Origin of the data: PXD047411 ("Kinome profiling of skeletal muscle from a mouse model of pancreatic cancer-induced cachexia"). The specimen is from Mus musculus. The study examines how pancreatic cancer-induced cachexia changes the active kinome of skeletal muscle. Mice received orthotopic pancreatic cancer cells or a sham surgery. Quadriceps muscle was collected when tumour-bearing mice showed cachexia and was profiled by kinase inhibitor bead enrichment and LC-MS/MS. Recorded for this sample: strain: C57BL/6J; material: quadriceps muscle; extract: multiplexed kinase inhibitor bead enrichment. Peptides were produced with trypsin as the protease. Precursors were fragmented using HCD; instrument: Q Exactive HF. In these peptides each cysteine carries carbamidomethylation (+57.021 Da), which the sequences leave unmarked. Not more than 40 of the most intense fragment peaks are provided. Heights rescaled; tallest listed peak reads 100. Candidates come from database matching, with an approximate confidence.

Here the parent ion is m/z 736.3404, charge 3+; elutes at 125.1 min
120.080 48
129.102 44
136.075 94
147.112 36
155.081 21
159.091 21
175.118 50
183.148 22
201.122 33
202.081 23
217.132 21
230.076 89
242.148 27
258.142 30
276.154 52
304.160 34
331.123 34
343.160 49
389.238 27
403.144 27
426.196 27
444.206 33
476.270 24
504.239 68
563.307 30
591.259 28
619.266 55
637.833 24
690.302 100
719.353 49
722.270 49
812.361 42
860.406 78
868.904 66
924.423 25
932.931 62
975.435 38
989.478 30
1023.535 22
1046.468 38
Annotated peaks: 175.12 y(1) | 202.08 a(2) | 230.08 b(2) | 242.15 internal LQ | 304.16 y(2) | 343.16 b(3) | 504.24 y(4) | 619.27 y(5) | 690.30 y(6) | 812.36 y(15)^2+ | 860.41 y(8) | 868.90 y(16)^2+ | 924.42 y(17)-NH3^2+ | 932.93 y(17)^2+ | 975.44 y(9) | 989.48 y(18)^2+ | 1046.47 y(10)
Putative peptide: NDLQLQVQAEADGLADAEER + a sodium ion in place of a proton (+21.982 Da) (site open)
ID confidence: probable, 90%
Alternatives: n/a
Protein: Myosin-4 (Myh4, Q5SX39) | Protein's organism: Mus musculus